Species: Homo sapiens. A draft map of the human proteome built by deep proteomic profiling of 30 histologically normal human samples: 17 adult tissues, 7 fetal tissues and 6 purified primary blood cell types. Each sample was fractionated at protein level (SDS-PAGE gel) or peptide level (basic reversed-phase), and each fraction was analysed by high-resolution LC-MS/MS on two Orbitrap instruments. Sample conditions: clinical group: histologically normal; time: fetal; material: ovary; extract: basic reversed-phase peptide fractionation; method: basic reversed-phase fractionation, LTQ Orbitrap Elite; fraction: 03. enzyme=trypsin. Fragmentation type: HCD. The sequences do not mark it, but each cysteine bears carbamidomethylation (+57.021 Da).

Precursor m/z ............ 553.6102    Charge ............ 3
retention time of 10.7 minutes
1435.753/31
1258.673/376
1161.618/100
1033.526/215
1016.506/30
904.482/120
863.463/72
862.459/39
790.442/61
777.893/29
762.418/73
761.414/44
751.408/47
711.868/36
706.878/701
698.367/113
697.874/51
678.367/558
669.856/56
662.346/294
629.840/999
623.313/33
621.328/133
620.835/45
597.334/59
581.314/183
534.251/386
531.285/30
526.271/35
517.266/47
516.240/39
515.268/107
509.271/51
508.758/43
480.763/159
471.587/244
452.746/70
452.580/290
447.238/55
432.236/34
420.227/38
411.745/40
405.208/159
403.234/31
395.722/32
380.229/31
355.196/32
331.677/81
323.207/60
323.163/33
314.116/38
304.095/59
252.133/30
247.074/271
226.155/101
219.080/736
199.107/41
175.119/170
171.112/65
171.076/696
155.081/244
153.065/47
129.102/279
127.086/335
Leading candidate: DMGPPKENKKETER, 0.99
Chemical formula: C68H115N21O25S
Mass error: -0.4 ppm
Intensity explained: 79%
Cleavages seen: 12 of 13
Protein: Microtubule-associated protein 4 (MAP4, P27816)
Location: 369-382
Residues whose order the peaks leave open: T12-E13
Annotated peaks:
ion	m/z
internal-GP-CO	127.086
internal-GP	155.081
y1+	175.119
a2+	219.080
internal-PK	226.155
b2+	247.074
internal-GPP	252.133
b3+	304.095
y5-NH3++	323.163
internal-PPK	323.207
y5++	331.677
internal-PKE	355.196
internal-GPPK	380.229
y6++	395.722
y3+	405.208
y11+++	452.580
y7++	452.746
y12+++	471.587
y8-NH3++	508.758
y13+++	515.268
y4-H2O+	516.240
y8++	517.266
y4+	534.251
y9++	581.314
internal-PKENK	597.334
y10-H2O++	620.835
y10-NH3++	621.328
y10++	629.840
y5+	662.346
y11-NH3++	669.856
y11++	678.367
y12-H2O++	697.874
y12-NH3++	698.367
y12++	706.878
y6+	790.442
y7+	904.482
y8-NH3+	1016.506
y8+	1033.526
y9+	1161.618
y10+	1258.673